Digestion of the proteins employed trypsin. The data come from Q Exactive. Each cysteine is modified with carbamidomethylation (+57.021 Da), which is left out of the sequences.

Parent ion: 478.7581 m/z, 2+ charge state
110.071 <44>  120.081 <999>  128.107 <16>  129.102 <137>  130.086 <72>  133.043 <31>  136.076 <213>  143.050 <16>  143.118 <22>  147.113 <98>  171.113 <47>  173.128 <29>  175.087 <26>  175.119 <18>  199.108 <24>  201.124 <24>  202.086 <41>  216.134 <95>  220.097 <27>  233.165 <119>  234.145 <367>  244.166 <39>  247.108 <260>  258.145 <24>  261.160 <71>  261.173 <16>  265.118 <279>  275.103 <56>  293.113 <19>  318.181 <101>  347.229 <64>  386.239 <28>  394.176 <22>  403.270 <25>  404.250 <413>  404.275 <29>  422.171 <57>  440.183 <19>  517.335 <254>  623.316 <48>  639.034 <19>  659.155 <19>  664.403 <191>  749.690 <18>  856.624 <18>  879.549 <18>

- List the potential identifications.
  EYFLGLSK 99%

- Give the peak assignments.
  120.081	immonium F
129.102	y1-H2O
130.086	y1-NH3
136.076	immonium Y
143.118	internal LG-CO
147.113	y1
171.113	internal LG
173.128	internal LS-CO
201.124	internal LS
216.134	y2-H2O
233.165	internal FL-CO
234.145	y2
258.145	internal GLS
261.160	internal FL
265.118	a2
275.103	b2-H2O
293.113	b2
318.181	internal FLG
347.229	y3
386.239	y4-H2O
404.250	y4
422.171	b3-H2O
440.183	b3
517.335	y5
664.403	y6

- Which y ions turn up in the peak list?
  y1, y2, y3, y4, y5 and y6.